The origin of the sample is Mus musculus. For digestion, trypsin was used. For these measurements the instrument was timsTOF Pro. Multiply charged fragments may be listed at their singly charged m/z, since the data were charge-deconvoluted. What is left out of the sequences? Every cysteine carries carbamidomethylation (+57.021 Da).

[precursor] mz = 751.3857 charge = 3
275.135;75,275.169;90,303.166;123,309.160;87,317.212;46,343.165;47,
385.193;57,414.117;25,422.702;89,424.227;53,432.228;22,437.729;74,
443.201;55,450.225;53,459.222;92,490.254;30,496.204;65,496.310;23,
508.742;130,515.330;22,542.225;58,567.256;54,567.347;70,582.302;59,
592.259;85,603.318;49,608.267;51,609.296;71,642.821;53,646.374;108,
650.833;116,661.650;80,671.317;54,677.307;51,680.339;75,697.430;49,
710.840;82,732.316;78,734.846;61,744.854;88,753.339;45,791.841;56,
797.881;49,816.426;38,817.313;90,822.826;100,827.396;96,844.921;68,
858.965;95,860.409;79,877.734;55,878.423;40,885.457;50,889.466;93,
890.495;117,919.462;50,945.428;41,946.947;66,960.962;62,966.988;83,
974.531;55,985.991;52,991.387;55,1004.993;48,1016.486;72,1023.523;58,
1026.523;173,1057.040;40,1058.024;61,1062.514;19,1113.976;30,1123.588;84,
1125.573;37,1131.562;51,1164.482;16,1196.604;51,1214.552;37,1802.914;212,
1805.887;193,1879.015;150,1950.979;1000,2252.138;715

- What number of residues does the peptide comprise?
  The peptide is 20 residues long.

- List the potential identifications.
  (+26)-IYFAGEHTALPHGWVETAVK
Conf.: probable

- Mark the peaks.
  275.17: a2, 303.17: b2, 317.21: y3, 422.70: b7^2, 432.23: b3-H2O, 508.74: b9^2, 646.37: y6, 710.84: b13^2, 889.47: y8, 945.43: b8, 966.99: y18-NH3^2, 1016.49: b9, 1026.52: y9, 1057.04: y19^2, 1123.59: y10, 1802.91: y17, 2252.14: p

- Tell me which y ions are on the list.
  y3, y6, y8, y9, y10, y17 and y19.

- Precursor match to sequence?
  Calculated m/z 751.3881 implies an error of -3.2 ppm.

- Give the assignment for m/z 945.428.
  The identity of the m/z 945.428 peak is b8: the first 8 residues (IYFAGEHT), charge 1+.

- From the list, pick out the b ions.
  b2, b7, b8, b9 and b13.